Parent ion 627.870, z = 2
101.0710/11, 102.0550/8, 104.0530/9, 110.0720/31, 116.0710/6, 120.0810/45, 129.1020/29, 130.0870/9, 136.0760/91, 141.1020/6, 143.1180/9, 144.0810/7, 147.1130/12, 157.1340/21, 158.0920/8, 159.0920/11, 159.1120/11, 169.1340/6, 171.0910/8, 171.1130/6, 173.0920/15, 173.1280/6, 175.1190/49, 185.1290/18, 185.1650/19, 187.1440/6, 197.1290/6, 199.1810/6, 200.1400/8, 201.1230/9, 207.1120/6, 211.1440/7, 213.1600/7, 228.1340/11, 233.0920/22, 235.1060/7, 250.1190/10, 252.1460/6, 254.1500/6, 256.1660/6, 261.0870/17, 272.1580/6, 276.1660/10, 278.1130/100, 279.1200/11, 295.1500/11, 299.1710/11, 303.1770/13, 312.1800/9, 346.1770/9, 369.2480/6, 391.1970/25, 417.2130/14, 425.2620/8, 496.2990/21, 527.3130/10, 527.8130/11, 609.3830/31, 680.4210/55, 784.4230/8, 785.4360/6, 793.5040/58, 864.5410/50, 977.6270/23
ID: YNLALALALHR - confident, 99%
Chemical formula: C58H95N17O14 | Calculated monoisotopic mass: 1253.7244 Da | Matched intensity: 62% | Bond coverage: 9 of 10 | From protein: Small ribosomal subunit protein uS8m (mrps8, Q7SHF3) | Location: 31-41 | Neutral mass: 1253.725 Da
Annotation: [(278.1130, "b2"), (136.0760, "imm Y"), (793.5040, "y7"), (680.4210, "y6"), (864.5410, "y8"), (175.1190, "y1"), (609.3830, "y5"), (110.0720, "imm H"), (391.1970, "b3"), (977.6270, "y9"), (496.2990, "y4"), (157.1340, "internal LA-CO"), (185.1290, "internal LA"), (261.0870, "b2-NH3"), (228.1340, "internal NL"), (295.1500, "y2-NH3"), (299.1710, "internal NLA"), (250.1190, "a2"), (312.1800, "y2"), (425.2620, "y3"), (158.0920, "y1-NH3"), (200.1400, "internal NL-CO"), (256.1660, "internal ALA"), (369.2480, "internal LALA")]

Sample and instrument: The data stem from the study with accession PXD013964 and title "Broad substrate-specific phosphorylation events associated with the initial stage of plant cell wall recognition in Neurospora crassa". The sample comes from Neurospora crassa. Sample conditions: strain: FGSC 2489; genotype: wild type; medium: Vogel's salts, pre-grown on 2% sucrose; treatment: glucomannodextrins; dose: 2 mM; time: 2 minute. The proteins underwent trypsin digestion. Instrument: Q Exactive.